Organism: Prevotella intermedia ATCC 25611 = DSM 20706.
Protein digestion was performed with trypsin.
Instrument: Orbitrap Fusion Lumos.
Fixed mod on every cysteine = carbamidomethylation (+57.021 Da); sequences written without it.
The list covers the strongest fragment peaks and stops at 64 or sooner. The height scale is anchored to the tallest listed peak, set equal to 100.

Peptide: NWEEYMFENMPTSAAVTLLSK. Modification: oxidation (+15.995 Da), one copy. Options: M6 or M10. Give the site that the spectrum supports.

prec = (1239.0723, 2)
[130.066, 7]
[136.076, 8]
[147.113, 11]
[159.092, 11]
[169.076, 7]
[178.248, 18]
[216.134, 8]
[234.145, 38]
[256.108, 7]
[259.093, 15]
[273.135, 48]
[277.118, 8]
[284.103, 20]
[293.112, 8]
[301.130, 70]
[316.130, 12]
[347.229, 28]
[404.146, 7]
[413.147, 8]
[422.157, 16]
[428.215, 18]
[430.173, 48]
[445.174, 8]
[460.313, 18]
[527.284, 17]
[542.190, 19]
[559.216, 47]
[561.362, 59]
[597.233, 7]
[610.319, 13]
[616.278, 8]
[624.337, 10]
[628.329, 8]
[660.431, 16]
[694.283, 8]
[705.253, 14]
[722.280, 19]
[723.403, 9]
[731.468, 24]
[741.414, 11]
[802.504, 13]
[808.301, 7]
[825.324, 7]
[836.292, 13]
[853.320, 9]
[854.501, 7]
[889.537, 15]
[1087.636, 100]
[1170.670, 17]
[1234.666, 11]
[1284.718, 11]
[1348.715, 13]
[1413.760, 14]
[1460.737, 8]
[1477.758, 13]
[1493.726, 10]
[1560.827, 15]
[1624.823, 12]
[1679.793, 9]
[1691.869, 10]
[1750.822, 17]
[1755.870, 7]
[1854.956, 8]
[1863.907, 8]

y13 at 1348.715, y14 at 1477.758 and y15 at 1624.823: consistent with M10, not with M6. Site = M10; peptide = NWEEYMFENM[Oxidation]PTSAAVTLLSK.

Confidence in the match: 99%
Peak assignments: 136.08 -> Y immonium, 147.11 -> y1, 159.09 -> W immonium, 216.13 -> y2-H2O, 234.15 -> y2, 259.09 -> internal EE, 273.14 -> a2, 277.12 -> internal FE, 284.10 -> b2-NH3, 293.11 -> internal EY, 301.13 -> b2, 316.13 -> internal WE, 347.23 -> y3, 404.15 -> internal EEY-H2O, 413.15 -> b3-NH3, 422.16 -> internal EEY, 428.22 -> internal PTSAA, 430.17 -> b3, 445.17 -> internal WEE, 460.31 -> y4, 527.28 -> internal PTSAAV, 542.19 -> b4-NH3, 559.22 -> b4, 561.36 -> y5, 660.43 -> y6, 694.28 -> a5, 705.25 -> b5-NH3, 722.28 -> b5, 731.47 -> y7, 802.50 -> y8, 825.32 -> a6, 836.29 -> b6-NH3, 853.32 -> b6, 889.54 -> y9, 1087.64 -> y11, 1170.67 -> y12-CH4SO, 1234.67 -> y12, 1284.72 -> y13-CH4SO, 1348.72 -> y13, 1413.76 -> y14-CH4SO, 1460.74 -> y14-NH3, 1477.76 -> y14, 1560.83 -> y15-CH4SO, 1624.82 -> y15, 1691.87 -> y16-CH4SO, 1755.87 -> y16